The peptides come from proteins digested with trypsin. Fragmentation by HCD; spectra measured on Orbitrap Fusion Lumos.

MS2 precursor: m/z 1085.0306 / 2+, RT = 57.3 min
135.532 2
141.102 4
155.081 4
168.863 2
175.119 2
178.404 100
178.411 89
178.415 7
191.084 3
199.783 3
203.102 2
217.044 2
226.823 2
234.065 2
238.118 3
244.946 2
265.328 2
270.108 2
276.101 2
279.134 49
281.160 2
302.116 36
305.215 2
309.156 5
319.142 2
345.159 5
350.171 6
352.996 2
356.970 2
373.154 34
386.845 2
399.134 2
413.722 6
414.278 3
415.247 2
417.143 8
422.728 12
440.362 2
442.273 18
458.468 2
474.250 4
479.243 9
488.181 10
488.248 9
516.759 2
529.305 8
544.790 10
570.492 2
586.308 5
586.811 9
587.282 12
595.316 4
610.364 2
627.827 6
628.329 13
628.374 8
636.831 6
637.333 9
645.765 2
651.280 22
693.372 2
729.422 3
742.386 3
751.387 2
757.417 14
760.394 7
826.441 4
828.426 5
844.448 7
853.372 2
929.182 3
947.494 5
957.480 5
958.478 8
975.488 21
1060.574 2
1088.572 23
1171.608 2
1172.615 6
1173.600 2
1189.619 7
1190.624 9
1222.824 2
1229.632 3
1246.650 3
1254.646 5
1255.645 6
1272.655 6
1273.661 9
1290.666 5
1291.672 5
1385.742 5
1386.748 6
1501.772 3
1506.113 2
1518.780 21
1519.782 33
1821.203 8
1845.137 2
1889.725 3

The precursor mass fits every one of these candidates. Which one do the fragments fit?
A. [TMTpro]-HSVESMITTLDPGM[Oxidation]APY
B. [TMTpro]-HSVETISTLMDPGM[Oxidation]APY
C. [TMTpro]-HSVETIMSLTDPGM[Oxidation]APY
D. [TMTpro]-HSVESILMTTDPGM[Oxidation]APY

[TMTpro]-HSVESMITTLDPGM[Oxidation]APY (A).

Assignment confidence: 85%
Alternative assignments: [TMTpro]-HSVESMITTLDP[Oxidation]GMAPY [10%]
Labelled peaks for the first candidate: [(270.11, "int. DPG"), (276.10, "int. GM[Oxidation]A"), (279.13, "y2"), (302.12, "int. PGM[Oxidation]"), (305.22, "whole tag"), (350.17, "y3"), (373.15, "int. PGM[Oxidation]A"), (414.28, "a1"), (417.14, "int. DPGM[Oxidation]"), (442.27, "b1"), (529.31, "b2"), (586.31, "b8-H2O++"), (587.28, "y6-CH4SO"), (595.32, "b8++"), (610.36, "b3-H2O"), (628.37, "b3"), (636.83, "b9-H2O++"), (651.28, "y6"), (693.37, "b10-H2O++"), (729.42, "a4"), (757.42, "b4"), (826.44, "b5-H2O"), (844.45, "b5"), (947.49, "a6"), (957.48, "b6-H2O"), (975.49, "b6"), (1060.57, "a7"), (1088.57, "b7"), (1171.61, "b8-H2O"), (1189.62, "b8"), (1190.62, "b8 M+1"), (1272.66, "b9-H2O"), (1273.66, "b9-H2O M+1"), (1290.67, "b9"), (1291.67, "b9 M+1"), (1385.74, "b10-H2O"), (1386.75, "b10-H2O M+1"), (1518.78, "b11"), (1519.78, "b11 M+1")]